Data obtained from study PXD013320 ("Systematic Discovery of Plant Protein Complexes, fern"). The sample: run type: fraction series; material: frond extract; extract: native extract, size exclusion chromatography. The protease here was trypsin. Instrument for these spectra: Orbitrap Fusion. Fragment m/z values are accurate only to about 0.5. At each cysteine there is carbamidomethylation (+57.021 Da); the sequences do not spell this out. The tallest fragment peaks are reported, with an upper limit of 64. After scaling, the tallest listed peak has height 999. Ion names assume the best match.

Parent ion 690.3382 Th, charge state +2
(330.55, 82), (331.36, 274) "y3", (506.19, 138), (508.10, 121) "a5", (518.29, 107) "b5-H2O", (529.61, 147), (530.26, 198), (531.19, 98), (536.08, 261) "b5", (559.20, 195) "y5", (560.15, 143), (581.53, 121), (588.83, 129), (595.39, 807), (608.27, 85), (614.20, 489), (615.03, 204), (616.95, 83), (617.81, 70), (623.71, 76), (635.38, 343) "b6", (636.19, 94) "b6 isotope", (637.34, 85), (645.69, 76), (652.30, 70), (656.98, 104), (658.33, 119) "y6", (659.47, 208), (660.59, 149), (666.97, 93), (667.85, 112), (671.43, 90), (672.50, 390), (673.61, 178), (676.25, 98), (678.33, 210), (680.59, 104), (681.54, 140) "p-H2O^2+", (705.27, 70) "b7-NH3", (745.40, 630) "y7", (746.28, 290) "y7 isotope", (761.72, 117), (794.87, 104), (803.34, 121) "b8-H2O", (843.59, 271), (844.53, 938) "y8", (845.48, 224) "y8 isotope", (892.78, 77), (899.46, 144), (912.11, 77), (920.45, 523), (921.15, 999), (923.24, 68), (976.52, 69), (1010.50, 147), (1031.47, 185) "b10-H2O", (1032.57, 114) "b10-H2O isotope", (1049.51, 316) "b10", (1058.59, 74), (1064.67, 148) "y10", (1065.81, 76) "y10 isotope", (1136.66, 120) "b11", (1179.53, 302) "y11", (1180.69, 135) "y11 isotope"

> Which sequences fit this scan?
AEDGYVSVEVSPK
Reliability: 99%

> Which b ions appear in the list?
b5, b6, b10 and b11.

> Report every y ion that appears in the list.
y3, y5, y6, y7, y8, y10 and y11.

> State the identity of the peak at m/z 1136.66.
m/z 1136.66 represents b11, namely the first 11 residues (AEDGYVSVEVS), charge 1+.

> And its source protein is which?
Transaldolase (KP509_30G056600, A0A8T2R3M2), residues 201 to 213.